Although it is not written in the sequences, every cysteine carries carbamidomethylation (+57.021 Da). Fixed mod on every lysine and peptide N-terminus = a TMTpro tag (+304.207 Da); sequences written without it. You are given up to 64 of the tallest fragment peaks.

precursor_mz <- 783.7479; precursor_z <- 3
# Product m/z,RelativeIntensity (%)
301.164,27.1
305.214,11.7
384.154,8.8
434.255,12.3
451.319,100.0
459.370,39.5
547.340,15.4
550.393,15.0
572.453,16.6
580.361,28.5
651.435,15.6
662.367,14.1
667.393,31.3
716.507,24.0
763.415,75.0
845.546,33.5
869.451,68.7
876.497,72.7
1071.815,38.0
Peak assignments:
y1 +K	451.319
y2 +E	580.361
y3 +S	667.393
y5 +SD	869.451
b1 +E	434.255
b2 +I	547.340
b4 +SE	763.415
b5 +L	876.497
tag ion	305.214
Possible identities:
1. EISELNETFLSDSEK, very strong, 99%
Mods: only the fixed ones
Bonds covered: 8 of 14
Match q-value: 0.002
Protein's organism: Homo sapiens
Precursor neutral mass: 2348.222 Da

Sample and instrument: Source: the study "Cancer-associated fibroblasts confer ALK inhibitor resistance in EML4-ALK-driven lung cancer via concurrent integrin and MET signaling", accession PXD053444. The sample derives from Homo sapiens. Conditions of this sample: run type: fraction series; extract: whole proteome (no phospho-enrichment); tmt channels: vehicle (DMSO) or ALK inhibitor (AL1), monoculture or coculture with fibroblasts, 4 replicates each; fraction: 09. Digested with trypsin. The instrument used was Q Exactive.